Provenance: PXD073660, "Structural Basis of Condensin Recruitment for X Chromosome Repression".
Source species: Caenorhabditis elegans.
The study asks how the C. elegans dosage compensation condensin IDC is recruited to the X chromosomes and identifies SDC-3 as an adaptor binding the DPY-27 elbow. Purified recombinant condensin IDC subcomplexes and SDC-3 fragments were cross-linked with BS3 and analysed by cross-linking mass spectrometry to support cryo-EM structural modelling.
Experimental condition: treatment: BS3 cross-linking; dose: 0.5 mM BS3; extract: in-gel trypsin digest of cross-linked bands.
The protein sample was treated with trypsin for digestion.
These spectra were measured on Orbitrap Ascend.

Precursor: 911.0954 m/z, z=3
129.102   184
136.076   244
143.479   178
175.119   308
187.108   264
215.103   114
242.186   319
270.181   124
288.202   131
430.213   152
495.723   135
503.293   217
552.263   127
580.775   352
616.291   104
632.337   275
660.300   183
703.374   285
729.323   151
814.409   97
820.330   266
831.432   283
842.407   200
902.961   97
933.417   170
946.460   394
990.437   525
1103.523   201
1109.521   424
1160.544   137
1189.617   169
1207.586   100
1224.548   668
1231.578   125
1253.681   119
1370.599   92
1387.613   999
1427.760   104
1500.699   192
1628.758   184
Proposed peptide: [Carbamidomethyl]-VLC[Carbamidomethyl]TEC[Carbamidomethyl]IGIGAIYDYDQAENTLR [moderate]
Precursor neutral mass: 2730.264 Da
Fragment assignments:
- a1+, 129.102
- Imm-Y, 136.076
- y1+, 175.119
- a2+, 242.186
- b2+, 270.181
- y2+, 288.202
- b3+, 430.213
- y4+, 503.293
- y5+, 632.337
- b5+, 660.300
- y6+, 703.374
- y7-NH3+, 814.409
- b6+, 820.330
- y7+, 831.432
- b7+, 933.417
- y8+, 946.460
- b8+, 990.437
- b9+, 1103.523
- y9+, 1109.521
- b10+, 1160.544
- y10+, 1224.548
- b11+, 1231.578
- y11+, 1387.613
- y12+, 1500.699
- y14+, 1628.758